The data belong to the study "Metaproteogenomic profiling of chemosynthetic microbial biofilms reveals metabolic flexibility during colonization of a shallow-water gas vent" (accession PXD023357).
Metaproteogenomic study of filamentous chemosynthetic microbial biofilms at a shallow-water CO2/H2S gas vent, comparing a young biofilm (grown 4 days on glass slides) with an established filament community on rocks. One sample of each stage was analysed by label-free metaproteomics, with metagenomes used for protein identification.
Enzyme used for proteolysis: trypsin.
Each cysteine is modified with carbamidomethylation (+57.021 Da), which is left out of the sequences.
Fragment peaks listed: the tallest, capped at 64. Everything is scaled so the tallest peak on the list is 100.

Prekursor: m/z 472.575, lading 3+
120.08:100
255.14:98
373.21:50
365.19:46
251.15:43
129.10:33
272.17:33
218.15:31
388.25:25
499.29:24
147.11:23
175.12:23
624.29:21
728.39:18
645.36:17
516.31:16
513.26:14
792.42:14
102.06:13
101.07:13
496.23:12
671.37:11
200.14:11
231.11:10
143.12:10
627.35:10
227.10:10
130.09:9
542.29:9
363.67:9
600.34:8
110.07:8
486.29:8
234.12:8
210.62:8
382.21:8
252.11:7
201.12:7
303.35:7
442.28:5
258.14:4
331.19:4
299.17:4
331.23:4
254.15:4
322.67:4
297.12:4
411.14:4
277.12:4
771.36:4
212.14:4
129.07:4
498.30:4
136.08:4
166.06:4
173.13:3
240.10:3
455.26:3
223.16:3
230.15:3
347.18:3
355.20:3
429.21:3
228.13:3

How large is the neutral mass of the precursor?
1414.703 Da, the result of (m/z minus 1.00728) times 3.

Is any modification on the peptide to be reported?
Negative.

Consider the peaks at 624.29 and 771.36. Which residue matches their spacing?
The two peaks differ by 147.07; this matches phenylalanine (F), residue mass 147.07.

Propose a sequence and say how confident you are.
LHNMQFEQGIAK 99%

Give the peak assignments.
immonium Q	101.07
immonium E	102.06
immonium H	110.07
immonium F	120.08
y1-H2O	129.10
y1-NH3	130.09
y1	147.11
y2-H2O	200.14
y2-NH3	201.12
y2	218.15
a2	223.16
b2	251.15
int HN	252.11
int FE	277.12
int QGI	299.17
y3	331.23
b3-H2O	347.18
b3	365.19
y4	388.25
b4	496.23
y5-NH3	499.29
y5	516.31
b5	624.29
y6-H2O	627.35
y6	645.36
b6	771.36
y7	792.42

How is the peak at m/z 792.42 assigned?
The peak at m/z 792.42 is the ion y7, which here means the last 7 residues (FEQGIAK), charge 1+.